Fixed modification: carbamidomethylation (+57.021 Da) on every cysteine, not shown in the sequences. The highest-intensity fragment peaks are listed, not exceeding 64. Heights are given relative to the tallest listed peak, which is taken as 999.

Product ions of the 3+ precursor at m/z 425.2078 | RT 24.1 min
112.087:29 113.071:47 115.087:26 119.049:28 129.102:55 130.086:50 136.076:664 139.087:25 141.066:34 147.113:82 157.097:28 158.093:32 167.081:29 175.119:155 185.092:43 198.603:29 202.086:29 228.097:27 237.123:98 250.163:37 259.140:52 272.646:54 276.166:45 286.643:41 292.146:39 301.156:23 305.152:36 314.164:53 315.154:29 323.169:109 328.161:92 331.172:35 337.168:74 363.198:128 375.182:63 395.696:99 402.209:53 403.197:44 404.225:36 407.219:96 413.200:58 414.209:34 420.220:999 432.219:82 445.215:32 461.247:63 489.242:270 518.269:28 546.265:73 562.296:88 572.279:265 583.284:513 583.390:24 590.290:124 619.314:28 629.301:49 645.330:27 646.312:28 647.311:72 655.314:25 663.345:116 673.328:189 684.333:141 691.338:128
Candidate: RSSTGTTYGSTR
Probability correct: 0.99
Modified residues: none | Matched intensity: 72% | Bond coverage: 9 of 11 | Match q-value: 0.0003 | Order not shown by the fragments: R1-S3
Marked peaks: y4 420.220 | imm Y 136.076 | y5 583.284 | b5 489.242 | b6-18 572.279 | b7-18 673.328 | y1 175.119 | y6 684.333 | y3 363.198 | b7 691.338 | b6 590.290 | a7 663.345 | a6 562.296 | b4 432.219 | b7-18(2+) 337.168 | a5 461.247 | y4-18 402.209 | y2-17 259.140 | y2 276.166 | y4-17 403.197 | b6-18(2+) 286.643 | y5(2+) 292.146 | a4 404.225 | b3 331.172 | b4-18 414.209 | y1-17 158.093 | y9(3+) 315.154 | imm R-17 112.087

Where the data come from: Digestion of the proteins employed trypsin. Setup: Q Exactive, HCD.